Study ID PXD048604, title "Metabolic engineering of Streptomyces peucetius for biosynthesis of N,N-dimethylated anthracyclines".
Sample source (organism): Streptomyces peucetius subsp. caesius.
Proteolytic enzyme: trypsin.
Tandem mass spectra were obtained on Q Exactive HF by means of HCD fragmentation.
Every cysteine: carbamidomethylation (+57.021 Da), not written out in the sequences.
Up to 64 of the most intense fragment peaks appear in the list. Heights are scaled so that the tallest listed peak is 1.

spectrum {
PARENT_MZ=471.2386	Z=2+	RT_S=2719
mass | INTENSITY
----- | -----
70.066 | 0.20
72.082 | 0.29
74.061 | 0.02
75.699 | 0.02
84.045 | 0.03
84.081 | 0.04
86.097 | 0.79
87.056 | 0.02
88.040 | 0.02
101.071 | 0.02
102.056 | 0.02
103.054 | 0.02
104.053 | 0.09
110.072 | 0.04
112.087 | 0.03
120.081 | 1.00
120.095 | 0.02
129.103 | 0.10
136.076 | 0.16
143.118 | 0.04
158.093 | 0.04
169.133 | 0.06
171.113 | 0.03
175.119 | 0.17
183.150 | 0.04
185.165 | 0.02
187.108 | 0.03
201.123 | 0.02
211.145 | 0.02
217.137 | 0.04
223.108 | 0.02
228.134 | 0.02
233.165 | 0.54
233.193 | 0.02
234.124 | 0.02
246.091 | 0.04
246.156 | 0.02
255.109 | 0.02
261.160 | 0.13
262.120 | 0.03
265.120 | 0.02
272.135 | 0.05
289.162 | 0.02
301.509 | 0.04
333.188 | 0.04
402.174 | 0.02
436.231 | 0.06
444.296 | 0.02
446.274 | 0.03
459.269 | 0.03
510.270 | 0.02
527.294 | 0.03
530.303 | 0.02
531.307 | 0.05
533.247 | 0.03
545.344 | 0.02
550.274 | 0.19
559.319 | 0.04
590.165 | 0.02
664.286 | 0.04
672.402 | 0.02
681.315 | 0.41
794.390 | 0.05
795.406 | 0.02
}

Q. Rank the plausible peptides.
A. FLMNFNR
How sure: near certain

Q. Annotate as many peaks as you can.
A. 175.119 = y(1) | 289.162 = y(2) | 436.231 = y(3) | 550.274 = y(4) | 681.315 = y(5) | 261.160 = b(2) | 158.093 = y(1)-17 | 272.135 = y(2)-17 | 533.247 = y(4)-17 | 664.286 = y(5)-17 | 233.165 = a(2) | 234.124 = internal NF-28 | 246.091 = internal MN | 262.120 = internal NF | 86.097 = L/I immonium | 87.056 = N immonium | 104.053 = M immonium | 112.087 = R-17 immonium | 120.081 = F immonium
Looks chimeric with: NKGVQPLLDAVVR/3 at m/z 470.28, with 444.296 = y(4) | 527.294 = b(5) | 559.319 = y(5) | 672.402 = y(6)